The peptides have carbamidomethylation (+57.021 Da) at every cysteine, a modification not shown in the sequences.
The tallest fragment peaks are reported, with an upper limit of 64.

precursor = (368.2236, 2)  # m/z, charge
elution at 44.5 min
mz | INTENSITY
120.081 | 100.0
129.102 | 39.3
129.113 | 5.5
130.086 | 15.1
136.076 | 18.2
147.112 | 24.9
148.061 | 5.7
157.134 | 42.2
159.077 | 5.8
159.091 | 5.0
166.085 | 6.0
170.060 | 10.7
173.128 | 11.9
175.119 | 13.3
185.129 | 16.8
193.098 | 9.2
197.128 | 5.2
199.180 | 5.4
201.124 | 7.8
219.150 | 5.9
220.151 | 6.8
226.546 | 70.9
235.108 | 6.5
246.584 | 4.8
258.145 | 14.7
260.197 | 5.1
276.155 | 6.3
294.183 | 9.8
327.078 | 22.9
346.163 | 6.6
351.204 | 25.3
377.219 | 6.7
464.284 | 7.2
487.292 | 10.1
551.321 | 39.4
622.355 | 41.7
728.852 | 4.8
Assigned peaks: 147.112 -> y1; 294.183 -> y2; 351.204 -> y3; 464.284 -> y4; 551.321 -> y5; 622.355 -> y6; 185.129 -> b2; 129.102 -> y1-H2O; 130.086 -> y1-NH3; 157.134 -> a2; 159.077 -> int(AS); 173.128 -> int(SI-CO); 201.124 -> int(SI); 258.145 -> int(SIG); 120.081 -> immonium F
Match: LASIGFK, 99%
PTMs: none
Precursor mass error: -0.0 ppm
Backbone bonds with an ion: 6 of 6
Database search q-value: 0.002
Source protein: RNA 2',3'-cyclic phosphodiesterase (thpR, A0AAE5XBQ2)
Position in protein: 24-30
Species: Fervidobacterium changbaicum
Precursor neutral mass: 734.433 Da

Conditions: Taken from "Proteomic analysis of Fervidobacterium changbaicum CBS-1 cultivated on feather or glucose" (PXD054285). Sample source (organism): Fervidobacterium changbaicum. Experimental condition: strain: CBS-1; genome: CP026721. The proteins underwent trypsin digestion. These spectra were measured on Orbitrap Exploris 480.